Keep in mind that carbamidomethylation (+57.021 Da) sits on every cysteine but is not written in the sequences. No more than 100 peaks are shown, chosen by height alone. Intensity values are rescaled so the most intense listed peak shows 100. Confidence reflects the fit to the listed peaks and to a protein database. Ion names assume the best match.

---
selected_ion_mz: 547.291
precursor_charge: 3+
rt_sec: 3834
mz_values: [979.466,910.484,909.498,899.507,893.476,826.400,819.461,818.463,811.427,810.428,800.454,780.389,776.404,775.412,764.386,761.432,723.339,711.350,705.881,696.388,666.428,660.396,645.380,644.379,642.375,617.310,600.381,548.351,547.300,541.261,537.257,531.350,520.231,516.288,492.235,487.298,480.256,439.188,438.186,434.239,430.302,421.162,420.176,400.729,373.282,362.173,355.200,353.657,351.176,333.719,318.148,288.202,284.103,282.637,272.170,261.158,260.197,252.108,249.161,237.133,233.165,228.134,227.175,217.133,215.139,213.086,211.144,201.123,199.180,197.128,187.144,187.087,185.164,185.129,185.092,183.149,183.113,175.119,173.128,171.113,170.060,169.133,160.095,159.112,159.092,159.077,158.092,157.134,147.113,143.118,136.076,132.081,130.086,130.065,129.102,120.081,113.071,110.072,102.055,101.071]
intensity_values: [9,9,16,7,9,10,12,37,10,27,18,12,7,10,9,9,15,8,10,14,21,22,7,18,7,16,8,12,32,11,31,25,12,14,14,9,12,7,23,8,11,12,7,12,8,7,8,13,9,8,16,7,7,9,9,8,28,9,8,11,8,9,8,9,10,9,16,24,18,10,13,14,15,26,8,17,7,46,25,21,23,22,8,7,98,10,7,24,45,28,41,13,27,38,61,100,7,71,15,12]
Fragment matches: 147.113 is y1 | 260.197 is y2 | 373.282 is y3 | 187.144 is y3^2 | 430.302 is y4 | 531.350 is y5 | 660.396 is y6 | 818.463 is y8 | 438.186 is b3 | 537.257 is b4 | 723.339 is b5 | 362.173 is b5^2 | 129.102 is y1-H2O | 130.086 is y1-NH3 | 800.454 is y8-H2O | 400.729 is y8-H2O^2 | 284.103 is b2-NH3 | 420.176 is b3-H2O | 421.162 is b3-NH3 | 520.231 is b4-NH3 | 353.657 is b5-NH3^2 | 351.176 is int(NHV) | 102.055 is E immonium | 110.072 is H immonium | 159.092 is W immonium | 160.095 is W immonium+i | 439.188 is b3+i | 819.461 is y8+i
Candidate: WNHVWVGTETGILK - 99%
Mods: none
Theoretical neutral mass: 1638.8518 Da
Backbone bonds with an ion: 10 of 13
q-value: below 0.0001
From protein: WD repeat-containing protein 74 (WDR74, Q6RFH5)
Species: Homo sapiens
Precursor neutral mass: 1638.851 Da

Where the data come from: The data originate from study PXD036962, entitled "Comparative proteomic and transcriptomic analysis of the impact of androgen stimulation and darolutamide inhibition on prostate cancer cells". The material is from Homo sapiens. Experimental condition: strain: VCaP; material: prostate cancer cell line. Digestion was done with trypsin. Instrument: Q Exactive Plus, HCD.